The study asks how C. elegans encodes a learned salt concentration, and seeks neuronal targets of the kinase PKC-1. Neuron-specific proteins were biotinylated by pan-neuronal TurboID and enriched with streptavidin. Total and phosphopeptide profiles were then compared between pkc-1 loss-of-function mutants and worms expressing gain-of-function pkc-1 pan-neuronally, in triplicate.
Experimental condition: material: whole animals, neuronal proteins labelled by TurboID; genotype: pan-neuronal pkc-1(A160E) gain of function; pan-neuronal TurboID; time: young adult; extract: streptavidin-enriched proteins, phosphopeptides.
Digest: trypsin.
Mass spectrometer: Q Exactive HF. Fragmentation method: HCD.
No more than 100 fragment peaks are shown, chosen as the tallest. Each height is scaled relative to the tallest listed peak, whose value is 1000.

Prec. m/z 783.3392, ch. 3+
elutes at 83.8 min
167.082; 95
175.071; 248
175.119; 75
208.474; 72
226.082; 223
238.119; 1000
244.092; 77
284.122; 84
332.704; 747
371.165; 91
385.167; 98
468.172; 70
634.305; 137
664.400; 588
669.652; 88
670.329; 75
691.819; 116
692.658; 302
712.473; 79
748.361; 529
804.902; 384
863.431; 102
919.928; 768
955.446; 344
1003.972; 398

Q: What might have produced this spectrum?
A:
1. SSS[Phospho]PADDIIDTEEEDPHRVR (fairly high)

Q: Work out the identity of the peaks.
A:
- 175.119: y1
- 664.400: y5
- 332.704: y5++
- 634.305: y10++
- 691.819: y11++
- 748.361: y12++
- 804.902: y13++
- 919.928: y15++
- 955.446: y16++
- 1003.972: y17++
- 669.652: y17+++
- 175.071: b2
- 244.092: b3-H3PO4
- 284.122: internal PAD